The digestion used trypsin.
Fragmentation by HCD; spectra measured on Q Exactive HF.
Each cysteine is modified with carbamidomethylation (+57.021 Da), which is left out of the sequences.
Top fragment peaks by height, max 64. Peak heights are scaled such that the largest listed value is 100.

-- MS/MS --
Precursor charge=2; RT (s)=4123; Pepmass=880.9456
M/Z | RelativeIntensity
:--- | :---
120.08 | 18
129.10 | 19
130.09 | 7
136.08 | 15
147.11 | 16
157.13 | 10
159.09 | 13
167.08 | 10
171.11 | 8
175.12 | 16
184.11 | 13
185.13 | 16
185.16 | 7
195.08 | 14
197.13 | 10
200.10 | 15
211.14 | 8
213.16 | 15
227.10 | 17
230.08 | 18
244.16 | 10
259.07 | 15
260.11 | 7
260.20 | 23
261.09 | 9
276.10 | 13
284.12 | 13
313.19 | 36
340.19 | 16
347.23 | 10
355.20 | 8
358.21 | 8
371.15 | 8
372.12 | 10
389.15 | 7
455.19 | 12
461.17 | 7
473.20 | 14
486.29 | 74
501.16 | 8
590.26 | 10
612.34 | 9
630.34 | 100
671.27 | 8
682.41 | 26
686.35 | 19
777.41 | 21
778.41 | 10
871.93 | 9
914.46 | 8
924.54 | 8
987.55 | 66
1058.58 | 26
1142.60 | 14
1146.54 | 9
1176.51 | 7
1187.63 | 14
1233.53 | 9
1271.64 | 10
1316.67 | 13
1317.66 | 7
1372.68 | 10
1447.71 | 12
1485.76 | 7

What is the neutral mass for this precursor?
Result 1759.877 Da; calc: (m/z − 1.00728) × 2.

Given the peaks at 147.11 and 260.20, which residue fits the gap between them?
The separation is 113.09, consistent with leucine or isoleucine (L/I) at residue mass 113.08.

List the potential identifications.
QM(ox)LTESMLEPVPELK
Match confidence: 0.90
Other candidates: nothing close

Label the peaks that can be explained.
y(1)-H2O (129.10), y(1)-NH3 (130.09), y(1) (147.11), y(2) (260.20), b(2) (276.10), LEP internal (340.19), b(4)-NH3 (473.20), y(4) (486.29), y(6) (682.41), p-H2O++ (871.93), y(8) (924.54), y(10) (1142.60), b(10) (1176.51), y(11) (1271.64), y(12) (1372.68), y(13) (1485.76)
Probably co-isolated: LAQMEEAPLFPGESIK, charge 2, m/z 880.45; its peaks: b(2) (185.13), b(3) (313.19), y(3) (347.23), y(6) (630.34), y(7) (777.41), y(9) (987.55), y(10) (1058.58), y(11) (1187.63), y(12) (1316.67), y(13) (1447.71)